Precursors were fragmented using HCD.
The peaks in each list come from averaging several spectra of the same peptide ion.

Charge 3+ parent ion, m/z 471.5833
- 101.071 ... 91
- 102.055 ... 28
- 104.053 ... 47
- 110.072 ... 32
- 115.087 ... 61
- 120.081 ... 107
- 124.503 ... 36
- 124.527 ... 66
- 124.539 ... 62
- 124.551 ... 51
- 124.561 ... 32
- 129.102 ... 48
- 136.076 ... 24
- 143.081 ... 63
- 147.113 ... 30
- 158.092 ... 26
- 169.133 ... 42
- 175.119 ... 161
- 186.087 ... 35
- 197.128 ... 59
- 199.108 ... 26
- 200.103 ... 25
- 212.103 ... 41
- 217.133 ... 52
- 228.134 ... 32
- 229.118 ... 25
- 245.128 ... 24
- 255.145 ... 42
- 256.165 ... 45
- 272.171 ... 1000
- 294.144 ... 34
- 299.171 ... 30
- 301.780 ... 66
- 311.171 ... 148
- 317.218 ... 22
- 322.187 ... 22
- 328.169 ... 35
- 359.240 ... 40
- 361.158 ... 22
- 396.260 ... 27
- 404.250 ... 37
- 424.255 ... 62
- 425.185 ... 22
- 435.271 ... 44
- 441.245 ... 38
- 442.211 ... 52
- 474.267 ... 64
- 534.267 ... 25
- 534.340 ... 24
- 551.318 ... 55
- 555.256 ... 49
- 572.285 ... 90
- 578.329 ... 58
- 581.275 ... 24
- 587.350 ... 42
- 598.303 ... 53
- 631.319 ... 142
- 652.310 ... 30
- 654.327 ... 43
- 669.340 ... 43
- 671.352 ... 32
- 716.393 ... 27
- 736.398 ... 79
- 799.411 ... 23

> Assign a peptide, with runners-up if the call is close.
1) NPVMVGAIPFDPR | secure

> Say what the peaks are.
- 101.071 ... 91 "?"
- 102.055 ... 28 "?"
- 104.053 ... 47 "imm(M)"
- 110.072 ... 32 "?"
- 115.087 ... 61 "?"
- 120.081 ... 107 "imm(F)"
- 124.503 ... 36 "?"
- 124.527 ... 66 "?"
- 124.539 ... 62 "?"
- 124.551 ... 51 "?"
- 124.561 ... 32 "?"
- 129.102 ... 48 "?"
- 136.076 ... 24 "?"
- 143.081 ... 63 "?"
- 147.113 ... 30 "?"
- 158.092 ... 26 "y1-NH3"
- 169.133 ... 42 "internal PV-CO"
- 175.119 ... 161 "y1"
- 186.087 ... 35 "?"
- 197.128 ... 59 "internal PV"
- 199.108 ... 26 "?"
- 200.103 ... 25 "?"
- 212.103 ... 41 "b2"
- 217.133 ... 52 "internal PF-CO"
- 228.134 ... 32 "internal VGA"
- 229.118 ... 25 "?"
- 245.128 ... 24 "internal PF"
- 255.145 ... 42 "y2-NH3"
- 256.165 ... 45 "?"
- 272.171 ... 1000 "y2"
- 294.144 ... 34 "b3-NH3"
- 299.171 ... 30 "?"
- 301.780 ... 66 "?"
- 311.171 ... 148 "b3"
- 317.218 ... 22 "?"
- 322.187 ... 22 "?"
- 328.169 ... 35 "internal PVM"
- 359.240 ... 40 "?"
- 361.158 ... 22 "?"
- 396.260 ... 27 "?"
- 404.250 ... 37 "?"
- 424.255 ... 62 "?"
- 425.185 ... 22 "b4-NH3"
- 435.271 ... 44 "?"
- 441.245 ... 38 "?"
- 442.211 ... 52 "b4"
- 474.267 ... 64 "?"
- 534.267 ... 25 "y4"
- 534.340 ... 24 "?"
- 551.318 ... 55 "?"
- 555.256 ... 49 "?"
- 572.285 ... 90 "?"
- 578.329 ... 58 "?"
- 581.275 ... 24 "b6-NH3"
- 587.350 ... 42 "?"
- 598.303 ... 53 "b6"
- 631.319 ... 142 "y5"
- 652.310 ... 30 "b7-NH3"
- 654.327 ... 43 "?"
- 669.340 ... 43 "b7"
- 671.352 ... 32 "?"
- 716.393 ... 27 "?"
- 736.398 ... 79 "?"
- 799.411 ... 23 "?"

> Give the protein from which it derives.
Isochorismate synthase EntC (entC, P0AEJ2), residues 71 to 83.

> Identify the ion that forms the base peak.
m/z 272.171 is identified as y2, representing the last 2 residues (PR), charge 1+.

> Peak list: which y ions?
y1, y2, y4 and y5.